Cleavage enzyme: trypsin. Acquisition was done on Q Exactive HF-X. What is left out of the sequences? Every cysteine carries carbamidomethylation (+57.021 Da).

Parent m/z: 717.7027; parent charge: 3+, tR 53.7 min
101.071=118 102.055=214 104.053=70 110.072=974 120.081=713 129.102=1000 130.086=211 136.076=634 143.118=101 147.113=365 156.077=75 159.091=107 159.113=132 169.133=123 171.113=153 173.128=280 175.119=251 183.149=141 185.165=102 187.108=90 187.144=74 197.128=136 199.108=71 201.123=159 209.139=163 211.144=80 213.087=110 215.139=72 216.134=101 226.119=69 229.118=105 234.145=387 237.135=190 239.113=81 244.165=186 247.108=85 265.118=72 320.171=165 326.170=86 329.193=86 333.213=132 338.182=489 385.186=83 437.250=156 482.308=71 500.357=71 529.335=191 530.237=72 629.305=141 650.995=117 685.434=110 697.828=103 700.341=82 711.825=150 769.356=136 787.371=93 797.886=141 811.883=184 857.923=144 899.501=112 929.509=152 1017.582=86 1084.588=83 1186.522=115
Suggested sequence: SLHVLDTFDGHFD[-18.0106]GVPVVSK [35%]
Observed mass: 2150.086 Da
Marked peaks:
110.072: imm. H
120.081: imm. F
129.102: y1-H2O
130.086: y1-NH3
147.113: y1
159.113: internal VS-CO
169.133: internal VP-CO
173.128: a2
187.108: internal VS
197.128: internal VP
201.123: b2
209.139: internal HV-CO
216.134: y2-H2O
229.118: internal LD
234.145: y2
237.135: internal HV
320.171: b3-H2O
333.213: y3
338.182: b3
437.250: b4
529.335: y5
650.995: y18 3+
811.883: b15 2+
857.923: y16 2+
929.509: y9